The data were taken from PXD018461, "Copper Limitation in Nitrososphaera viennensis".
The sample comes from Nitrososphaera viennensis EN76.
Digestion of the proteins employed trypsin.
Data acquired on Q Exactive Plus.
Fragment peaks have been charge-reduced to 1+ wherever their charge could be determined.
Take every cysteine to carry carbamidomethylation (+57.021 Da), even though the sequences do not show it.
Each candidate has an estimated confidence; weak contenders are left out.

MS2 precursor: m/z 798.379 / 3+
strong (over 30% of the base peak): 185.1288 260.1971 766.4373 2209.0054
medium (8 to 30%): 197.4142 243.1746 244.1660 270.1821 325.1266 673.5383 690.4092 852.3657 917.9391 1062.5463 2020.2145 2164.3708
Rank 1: AINDEPRGPEHDEQDITSEIK
ID confidence: tentative
Other candidates: none
Neutral mass: 2392.115 Da
Fragment annotation: 185.1288 -> b2+, 243.1746 -> y2-NH3+, 260.1971 -> y2+, 690.4092 -> y6+, 852.3657 -> b15++, 1062.5463 -> y9+, 2209.0054 -> y19+